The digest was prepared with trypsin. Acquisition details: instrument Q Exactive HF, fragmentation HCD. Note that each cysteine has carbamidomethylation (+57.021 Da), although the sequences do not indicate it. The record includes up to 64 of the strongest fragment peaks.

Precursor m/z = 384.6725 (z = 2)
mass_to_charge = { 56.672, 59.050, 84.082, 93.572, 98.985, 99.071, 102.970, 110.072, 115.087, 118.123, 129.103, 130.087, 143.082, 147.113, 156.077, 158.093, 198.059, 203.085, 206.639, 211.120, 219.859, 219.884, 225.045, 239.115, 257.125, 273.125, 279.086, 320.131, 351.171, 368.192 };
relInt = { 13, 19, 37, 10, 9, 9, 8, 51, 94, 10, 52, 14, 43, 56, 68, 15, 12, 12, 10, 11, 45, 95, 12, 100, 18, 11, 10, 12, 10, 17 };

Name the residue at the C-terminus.
Residue: lysine (K).

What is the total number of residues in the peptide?
7 amino acid residues.

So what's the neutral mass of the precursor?
Subtract 1.00728 from the m/z and multiply the result by 2: 767.330 Da.

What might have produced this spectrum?
AAQM(+15.99)GM(+15.99)K
Assignment confidence: good

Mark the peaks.
ion	m/z
a2+	115.087
y1+	147.113
y1-H2O+	129.103
b2+	143.082
immonium K-NH3	84.082
y1-NH3+	130.087
y3+	351.171